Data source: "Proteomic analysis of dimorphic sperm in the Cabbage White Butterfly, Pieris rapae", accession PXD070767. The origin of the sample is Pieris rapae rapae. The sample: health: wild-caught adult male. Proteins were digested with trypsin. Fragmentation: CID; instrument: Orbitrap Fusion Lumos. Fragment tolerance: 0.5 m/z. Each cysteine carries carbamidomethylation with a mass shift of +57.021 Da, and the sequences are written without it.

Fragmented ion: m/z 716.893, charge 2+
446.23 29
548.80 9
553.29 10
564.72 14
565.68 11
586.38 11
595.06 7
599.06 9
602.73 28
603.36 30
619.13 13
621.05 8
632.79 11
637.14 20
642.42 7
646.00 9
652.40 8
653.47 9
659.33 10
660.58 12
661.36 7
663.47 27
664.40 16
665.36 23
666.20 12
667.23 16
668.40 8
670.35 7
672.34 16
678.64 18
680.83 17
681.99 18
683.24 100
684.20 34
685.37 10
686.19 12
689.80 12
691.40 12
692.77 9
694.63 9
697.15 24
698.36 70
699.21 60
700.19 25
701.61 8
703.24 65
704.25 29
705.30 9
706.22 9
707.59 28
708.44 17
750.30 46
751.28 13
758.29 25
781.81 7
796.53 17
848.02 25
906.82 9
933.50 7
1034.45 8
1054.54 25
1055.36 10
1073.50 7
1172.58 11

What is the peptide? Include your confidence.
IDVATHLPPEVNK
Match confidence: confident

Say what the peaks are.
ion	m/z
y5	586.38
y6	683.24
y7	796.53
y8	933.50
y9	1034.45
y10²⁺	553.29
y11²⁺	602.73
b6	637.14
b7	750.30
b10	1073.50
b11	1172.58
b6-H2O	619.13
y6 isotope	684.20
b7 isotope	751.28

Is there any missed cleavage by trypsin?
There are none.

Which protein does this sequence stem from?
Peptidase S1 domain-containing protein (PMACD_LOCUS12255, A0A821VT59, Pieris macdunnoughi), residues 15 to 27.

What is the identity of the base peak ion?
Ion: y6. m/z: 683.24. Corresponds to the last 6 residues (PPEVNK), charge 1+.